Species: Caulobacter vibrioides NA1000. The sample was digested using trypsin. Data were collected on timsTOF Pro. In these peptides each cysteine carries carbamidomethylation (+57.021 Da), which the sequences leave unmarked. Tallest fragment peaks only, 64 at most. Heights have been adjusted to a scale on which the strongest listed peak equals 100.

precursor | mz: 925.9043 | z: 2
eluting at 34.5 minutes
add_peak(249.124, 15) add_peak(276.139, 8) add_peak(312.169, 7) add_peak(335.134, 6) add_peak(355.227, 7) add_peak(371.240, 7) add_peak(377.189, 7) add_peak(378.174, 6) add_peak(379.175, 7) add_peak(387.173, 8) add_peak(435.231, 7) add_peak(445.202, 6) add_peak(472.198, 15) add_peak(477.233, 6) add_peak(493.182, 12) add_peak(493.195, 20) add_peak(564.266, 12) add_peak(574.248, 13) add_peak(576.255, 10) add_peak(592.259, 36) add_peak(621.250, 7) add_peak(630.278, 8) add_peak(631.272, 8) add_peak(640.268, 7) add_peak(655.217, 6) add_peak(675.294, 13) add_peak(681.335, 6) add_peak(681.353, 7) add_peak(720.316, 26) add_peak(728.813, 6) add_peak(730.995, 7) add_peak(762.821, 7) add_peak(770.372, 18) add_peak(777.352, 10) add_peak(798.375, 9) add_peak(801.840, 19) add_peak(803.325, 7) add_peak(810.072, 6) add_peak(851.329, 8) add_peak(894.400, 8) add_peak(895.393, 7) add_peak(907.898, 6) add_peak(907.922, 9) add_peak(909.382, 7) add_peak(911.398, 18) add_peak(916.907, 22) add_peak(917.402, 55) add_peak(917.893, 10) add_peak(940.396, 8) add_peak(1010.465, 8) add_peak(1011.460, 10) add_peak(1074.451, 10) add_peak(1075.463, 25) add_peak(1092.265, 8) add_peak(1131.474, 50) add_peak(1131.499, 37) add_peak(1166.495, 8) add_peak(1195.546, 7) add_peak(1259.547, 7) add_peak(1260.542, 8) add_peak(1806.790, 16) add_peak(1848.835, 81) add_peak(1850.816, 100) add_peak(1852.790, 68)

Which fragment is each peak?
435.231  y3
681.335  y5
911.398  y7
1074.451  y8
1131.474  y9
1259.547  y10
630.278  y10(2+)
801.840  y13(2+)
249.124  b2
493.195  b4
592.259  b5
720.316  b6
777.352  b7
940.396  b8
371.240  y3-64
728.813  y12-17(2+)
574.248  b5-18
564.266  a5
916.907  precursor-18(2+)
917.402  precursor-17(2+)
1260.542  y10 iso1

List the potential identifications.
TFEDVQGYDDM[Oxidation]VM[Oxidation]LR (prob. 0.99)